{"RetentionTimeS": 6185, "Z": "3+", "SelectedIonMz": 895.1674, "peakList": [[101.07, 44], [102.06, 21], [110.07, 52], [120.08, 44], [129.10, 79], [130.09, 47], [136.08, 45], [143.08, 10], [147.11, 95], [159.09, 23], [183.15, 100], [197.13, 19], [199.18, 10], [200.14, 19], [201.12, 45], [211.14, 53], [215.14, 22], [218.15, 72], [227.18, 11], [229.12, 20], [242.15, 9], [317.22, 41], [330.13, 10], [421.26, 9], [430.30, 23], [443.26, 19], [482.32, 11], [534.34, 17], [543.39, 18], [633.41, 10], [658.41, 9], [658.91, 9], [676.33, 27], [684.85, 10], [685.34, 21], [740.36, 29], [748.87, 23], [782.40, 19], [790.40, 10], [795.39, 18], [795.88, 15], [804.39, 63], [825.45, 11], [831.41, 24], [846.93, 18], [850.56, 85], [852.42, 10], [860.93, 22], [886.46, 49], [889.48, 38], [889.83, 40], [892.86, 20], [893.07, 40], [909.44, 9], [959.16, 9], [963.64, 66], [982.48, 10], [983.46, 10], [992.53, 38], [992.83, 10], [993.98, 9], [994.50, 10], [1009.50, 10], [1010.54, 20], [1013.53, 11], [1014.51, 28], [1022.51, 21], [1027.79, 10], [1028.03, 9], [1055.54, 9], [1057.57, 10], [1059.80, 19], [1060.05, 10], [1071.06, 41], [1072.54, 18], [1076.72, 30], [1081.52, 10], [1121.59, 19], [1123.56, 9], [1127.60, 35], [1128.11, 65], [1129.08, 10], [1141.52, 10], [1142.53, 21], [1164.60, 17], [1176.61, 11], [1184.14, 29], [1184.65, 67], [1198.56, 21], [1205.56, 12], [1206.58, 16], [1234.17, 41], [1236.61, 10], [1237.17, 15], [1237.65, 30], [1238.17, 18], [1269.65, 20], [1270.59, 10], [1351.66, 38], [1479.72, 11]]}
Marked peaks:
- y1, 147.11
- y2, 218.15
- y3, 317.22
- y4, 430.30
- y5, 543.39
- y8, 850.56
- y9, 963.64
- y9++, 482.32
- y10, 1076.72
- y18++, 1010.54
- y22++, 1237.17
- b2, 211.14
- b10, 1121.59
- b11, 1236.61
- b12, 1351.66
- b12++, 676.33
- b13, 1479.72
- b13++, 740.36
- b14++, 804.39
- b15++, 860.93
- b18++, 1014.51
- b19++, 1071.06
- b20++, 1127.60
- b21++, 1184.14
- y1-H2O, 129.10
- y1-NH3, 130.09
- y2-H2O, 200.14
- y2-NH3, 201.12
- y12-NH3++, 658.41
- b14-H2O++, 795.39
- b14-NH3++, 795.88
- b15-NH3++, 852.42
- a2, 183.15
- prec-NH3+++, 889.48
- LL-CO internal, 199.18
- LL internal, 227.18
- QL internal, 242.15
- AEE internal, 330.13
- LLGH internal, 421.26
- immonium Q, 101.07
- immonium E, 102.06
- immonium H, 110.07
- y12-NH3++ isotope, 658.91
- b20++ isotope, 1128.11
- b21++ isotope, 1184.65
Suggested sequence: PIPRISQAEEDDQQLLGHLLLVAK
Posterior probability: 0.99
Competing matches: n/a
Modified residues: none
Elemental formula: C119H199N33O37
Intensity explained: 61%
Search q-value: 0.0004
Protein: Adenosine 5'-monophosphoramidase HINT2 (Hint2, Q9D0S9)
Protein positions: 96-119
Taxon: Mus musculus
Neutral mass: 2682.480 Da
Stretches of unproven order: P1-I2, P3-S6, Q7-E10, G17-H18

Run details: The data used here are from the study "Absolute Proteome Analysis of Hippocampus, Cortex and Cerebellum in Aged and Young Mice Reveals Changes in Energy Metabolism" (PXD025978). Organism(s): Mus musculus. Conditions of this sample: strain: C57BL/10J; extract: SDS lysate, MED FASP LysC and trypsin digest. Peptides were generated by digestion with trypsin. How were the spectra acquired? On Q Exactive HF, using HCD.